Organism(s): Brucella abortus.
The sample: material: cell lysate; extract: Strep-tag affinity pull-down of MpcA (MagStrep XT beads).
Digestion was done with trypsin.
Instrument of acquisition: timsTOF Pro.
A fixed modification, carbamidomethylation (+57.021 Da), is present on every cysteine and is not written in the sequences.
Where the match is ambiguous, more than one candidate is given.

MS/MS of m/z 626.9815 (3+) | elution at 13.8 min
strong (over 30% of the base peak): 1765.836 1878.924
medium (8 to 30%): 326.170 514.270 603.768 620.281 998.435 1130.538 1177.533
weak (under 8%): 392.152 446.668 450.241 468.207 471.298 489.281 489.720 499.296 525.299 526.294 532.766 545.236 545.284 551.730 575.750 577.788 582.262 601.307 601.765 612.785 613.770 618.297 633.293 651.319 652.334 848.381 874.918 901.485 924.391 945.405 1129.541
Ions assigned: y5++ at 326.170; b5 at 499.296; y4 at 514.270; y11-H2O++ at 633.293; y5 at 651.319; y16-NH3++ at 874.918; b11 at 1129.541; y16 at 1765.836; prec at 1878.924
Putative peptide: LASARPGTMEDVHNQPR
Chance of being right: 90%
Modifications: none
Formula: C77H127N27O26S
Calculated mass: 1877.9166 Da
Precursor mass error: +3.2 ppm
Share of listed intensity explained: 50%
Bonds covered: 5 of 16
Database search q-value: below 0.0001
Taxon: Brucella abortus
Neutral mass: 1877.923 Da
Residues the ladder does not order: A2-R5, P6-D11, N14-R17